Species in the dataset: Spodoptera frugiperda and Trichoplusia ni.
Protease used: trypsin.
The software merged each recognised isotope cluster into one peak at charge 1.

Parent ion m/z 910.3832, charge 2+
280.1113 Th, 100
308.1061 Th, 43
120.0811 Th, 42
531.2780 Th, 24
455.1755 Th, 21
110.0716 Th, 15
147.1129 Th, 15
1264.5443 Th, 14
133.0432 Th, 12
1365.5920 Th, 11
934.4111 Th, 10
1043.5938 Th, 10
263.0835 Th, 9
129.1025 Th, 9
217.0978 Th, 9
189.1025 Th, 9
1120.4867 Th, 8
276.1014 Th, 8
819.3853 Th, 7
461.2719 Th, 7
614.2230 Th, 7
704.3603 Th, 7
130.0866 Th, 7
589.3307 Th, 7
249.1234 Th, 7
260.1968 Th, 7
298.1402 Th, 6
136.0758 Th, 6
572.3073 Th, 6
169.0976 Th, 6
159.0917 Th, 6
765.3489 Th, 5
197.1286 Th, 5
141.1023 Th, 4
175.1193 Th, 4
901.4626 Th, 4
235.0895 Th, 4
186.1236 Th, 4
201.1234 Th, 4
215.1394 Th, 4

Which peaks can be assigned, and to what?
147.11 (y1), 260.20 (y2), 461.27 (y4), 589.33 (y5), 704.36 (y6), 819.39 (y7), 934.41 (y8), 1120.49 (y9), 1264.54 (y11), 1365.59 (y12), 308.11 (b2), 455.18 (b3), 129.10 (y1-H2O), 130.09 (y1-NH3), 572.31 (y5-NH3), 133.04 (a1), 280.11 (a2), 201.12 (int(SI)), 249.12 (int(FT)), 120.08 (immonium F), 159.09 (immonium W)

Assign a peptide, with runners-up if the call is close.
1. C(cam)FFTGSWDDDQNSIK, 0.99

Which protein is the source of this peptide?
Nucleoporin Nup43 (LOC118271760, A0A9R0ELY6, Spodoptera frugiperda), residues 29 to 43; the same sequence is also encoded elsewhere (other genes: 1).

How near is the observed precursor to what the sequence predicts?
m/z (calc) = 910.3832; error = 0.0 ppm.